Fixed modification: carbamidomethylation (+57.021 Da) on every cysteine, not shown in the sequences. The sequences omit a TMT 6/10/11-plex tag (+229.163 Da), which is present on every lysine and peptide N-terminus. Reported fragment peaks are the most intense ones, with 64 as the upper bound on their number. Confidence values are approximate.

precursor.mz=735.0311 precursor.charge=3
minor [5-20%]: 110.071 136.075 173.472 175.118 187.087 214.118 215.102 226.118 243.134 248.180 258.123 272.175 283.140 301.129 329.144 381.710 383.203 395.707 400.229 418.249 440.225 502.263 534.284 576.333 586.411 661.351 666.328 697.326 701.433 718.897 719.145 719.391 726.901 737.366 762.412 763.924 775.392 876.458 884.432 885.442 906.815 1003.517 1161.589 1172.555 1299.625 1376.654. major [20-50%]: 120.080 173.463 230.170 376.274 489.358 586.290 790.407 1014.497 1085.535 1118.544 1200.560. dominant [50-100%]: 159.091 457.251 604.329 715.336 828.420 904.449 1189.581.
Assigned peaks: 175.118 [y1], 400.229 [y3], 457.251 [y4], 586.290 [y5], 715.336 [y6], 828.420 [y7], 1014.497 [y8], 1085.535 [y9], 1200.560 [y10], 1299.625 [y11], 418.249 [b2], 604.329 [b3], 790.407 [b4], 904.449 [b5], 1003.517 [b6], 1118.544 [b7], 1189.581 [b8], 383.203 [y3-NH3], 440.225 [y4-NH3], 697.326 [y6-H2O], 1172.555 [b8-NH3], 576.333 [a3], 762.412 [a4], 876.458 [a5], 1161.589 [a8], 214.118 [int. NV], 215.102 [int. VN[+0.9840]], 226.118 [int. PQ], 243.134 [int. IE], 258.123 [int. AW], 283.140 [int. GPQ], 301.129 [int. WN], 329.144 [int. NVN[+0.9840]], 159.091 [immonium W], 230.170 [cleaved tag]
Proposed sequence: TSWWNVN[+0.9840]AWIEEGPQR
Reliability: 99%
Modified residues: deamidation on N7
Elemental formula: C98[13C]4H144N25[15N]O29
Mass error: +0.8 ppm
Cleavages seen: 13 of 15
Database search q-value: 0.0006
Measured neutral mass: 2202.071 Da

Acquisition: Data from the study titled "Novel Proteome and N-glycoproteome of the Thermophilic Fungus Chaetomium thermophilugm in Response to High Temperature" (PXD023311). The sample material stems from Thermochaetoides thermophila. Recorded for this sample: strain: CGMCC 3.17990; material: mycelium; medium: CCM medium; time: 3 days growth; temperature: 30, 50 and 55 °C mixed in one TMT set; fraction: 2. Digestion enzyme: trypsin. Instrument and fragmentation method: Q Exactive Plus, HCD.